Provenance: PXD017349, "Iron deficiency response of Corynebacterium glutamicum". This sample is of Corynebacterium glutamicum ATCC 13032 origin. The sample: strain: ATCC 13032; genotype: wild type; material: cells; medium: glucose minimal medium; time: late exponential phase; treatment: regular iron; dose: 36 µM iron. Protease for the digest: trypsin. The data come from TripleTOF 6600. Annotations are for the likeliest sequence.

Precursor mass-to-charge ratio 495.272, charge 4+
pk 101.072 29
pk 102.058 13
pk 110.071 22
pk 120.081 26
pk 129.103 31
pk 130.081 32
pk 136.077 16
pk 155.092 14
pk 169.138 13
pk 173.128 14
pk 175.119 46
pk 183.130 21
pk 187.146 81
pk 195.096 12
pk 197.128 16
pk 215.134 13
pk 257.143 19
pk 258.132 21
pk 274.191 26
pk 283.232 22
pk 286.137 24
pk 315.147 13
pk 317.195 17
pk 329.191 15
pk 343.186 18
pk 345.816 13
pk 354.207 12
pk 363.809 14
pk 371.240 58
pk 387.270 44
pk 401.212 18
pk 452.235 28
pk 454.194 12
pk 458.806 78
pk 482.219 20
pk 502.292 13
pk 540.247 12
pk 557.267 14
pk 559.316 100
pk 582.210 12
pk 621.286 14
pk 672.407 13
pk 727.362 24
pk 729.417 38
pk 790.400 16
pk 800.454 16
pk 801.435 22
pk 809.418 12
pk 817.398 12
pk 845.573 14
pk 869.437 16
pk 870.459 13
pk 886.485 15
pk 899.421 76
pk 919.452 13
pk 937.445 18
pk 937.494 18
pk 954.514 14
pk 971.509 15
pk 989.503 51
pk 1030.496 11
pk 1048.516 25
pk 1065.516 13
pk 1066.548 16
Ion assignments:
101.072  Imm-Q
110.071  Imm-H
175.119  y1
274.191  y2
286.137  internal-IGD
387.270  y3
502.292  y4
559.316  y5
672.407  y6
729.417  y7
790.400  b7-H2O
800.454  y8
919.452  b8-H2O
1048.516  b9-NH3
1065.516  b9
Candidate peptides:
  KVKAHDEEQIAGIGDLVR [almost certain, 99%]
Formula: C85H144N26O28
Theoretical neutral mass: 1977.0643 Da
Explained intensity: 29%
Cleavages seen: 9 of 17
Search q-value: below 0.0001
From protein: Small ribosomal subunit protein uS17 (rpsQ, Q8NSZ7)
Taxon: Corynebacterium glutamicum
Measured neutral mass: 1977.059 Da
Order not fixed by the main ion series: K1-Q9